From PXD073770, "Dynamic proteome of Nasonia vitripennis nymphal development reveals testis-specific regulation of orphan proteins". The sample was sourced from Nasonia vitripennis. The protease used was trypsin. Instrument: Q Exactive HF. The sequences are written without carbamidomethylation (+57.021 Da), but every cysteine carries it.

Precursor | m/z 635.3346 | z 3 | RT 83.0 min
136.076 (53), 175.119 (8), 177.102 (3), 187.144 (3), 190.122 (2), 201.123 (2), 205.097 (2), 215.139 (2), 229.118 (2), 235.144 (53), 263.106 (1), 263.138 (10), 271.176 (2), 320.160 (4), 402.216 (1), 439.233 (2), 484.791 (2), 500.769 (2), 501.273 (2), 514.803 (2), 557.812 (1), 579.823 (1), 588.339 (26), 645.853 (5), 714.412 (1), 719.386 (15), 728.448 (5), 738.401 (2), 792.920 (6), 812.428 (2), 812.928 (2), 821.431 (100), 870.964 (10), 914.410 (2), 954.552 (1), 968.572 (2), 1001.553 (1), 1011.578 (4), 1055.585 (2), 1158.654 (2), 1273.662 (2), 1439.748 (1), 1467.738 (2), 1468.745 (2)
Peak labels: [(175.119, "y1+"), (728.448, "y6+"), (514.803, "y9++"), (588.339, "y10++"), (645.853, "y11++"), (719.386, "y12++"), (792.920, "y13++"), (821.431, "y14++"), (870.964, "y15++"), (263.138, "b2+"), (320.160, "b3+"), (271.176, "y2-NH3+"), (402.216, "y3-NH3+"), (954.552, "y8-NH3+"), (1011.578, "y9-NH3+"), (1158.654, "y10-NH3+"), (579.823, "y10-NH3++"), (1273.662, "y11-NH3+"), (812.428, "y14-H2O++"), (1467.738, "b13-H2O+"), (235.144, "a2+"), (177.102, "GF-CO internal"), (205.097, "GF internal"), (136.076, "immonium Y"), (812.928, "y14-H2O++ isotope"), (1468.745, "b13-H2O+ isotope")]
Candidate sequences:
1. YVGFFDFGSRPVIMLR [almost certain, 99%]
Mods: none
Molecular formula: C91H134N22O21S
Calculated mass: 1902.9815 Da
Mass error: +0.3 ppm
Explained intensity: 91%
Backbone bonds with an ion: 9 of 15
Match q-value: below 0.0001
Taxon: Nasonia vitripennis
Observed mass: 1902.982 Da